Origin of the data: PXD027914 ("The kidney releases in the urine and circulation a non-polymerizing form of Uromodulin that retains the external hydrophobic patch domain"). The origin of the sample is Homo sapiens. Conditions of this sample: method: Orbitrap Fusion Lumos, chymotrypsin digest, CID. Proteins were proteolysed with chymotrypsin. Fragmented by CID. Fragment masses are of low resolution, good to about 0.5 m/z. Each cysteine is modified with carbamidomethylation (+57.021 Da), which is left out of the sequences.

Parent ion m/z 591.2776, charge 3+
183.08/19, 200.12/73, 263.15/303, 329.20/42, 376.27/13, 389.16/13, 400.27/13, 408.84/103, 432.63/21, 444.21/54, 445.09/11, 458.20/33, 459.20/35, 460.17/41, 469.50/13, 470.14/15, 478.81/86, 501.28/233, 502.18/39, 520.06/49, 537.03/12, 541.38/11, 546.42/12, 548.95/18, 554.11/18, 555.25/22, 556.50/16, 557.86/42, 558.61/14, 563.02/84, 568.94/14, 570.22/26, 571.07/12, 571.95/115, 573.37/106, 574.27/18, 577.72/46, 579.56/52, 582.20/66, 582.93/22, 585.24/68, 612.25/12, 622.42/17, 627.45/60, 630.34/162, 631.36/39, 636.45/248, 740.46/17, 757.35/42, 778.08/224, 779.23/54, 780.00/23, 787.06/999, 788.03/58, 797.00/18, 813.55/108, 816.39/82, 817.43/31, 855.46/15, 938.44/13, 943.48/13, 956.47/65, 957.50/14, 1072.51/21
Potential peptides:
1) AQPKAEDDTWEPEQK - 0.99
Theoretical neutral mass: 1770.8061 Da; Bond coverage: 6 of 14; Taxon: Homo sapiens; Cleavage: one end was not made by the enzyme; Order taken from the database: A1-Q2, P3-D8, P12-Q14
Labelled peaks:
501.28,y4
630.34,y5 +E
816.39,y6 +W
408.84,y6++
459.20,y7++ +T
787.06,y13++
200.12,b2 +AQ
956.47,b9
478.81,b9++
571.95,b10++ +W
636.45,b11++ +E
813.55,b14++ +PEQ
778.08,y13-H2O++
563.02,b10-H2O++
627.45,b11-H2O++
502.18,y4 M+1
631.36,y5 M+1
817.43,y6 M+1
957.50,b9 M+1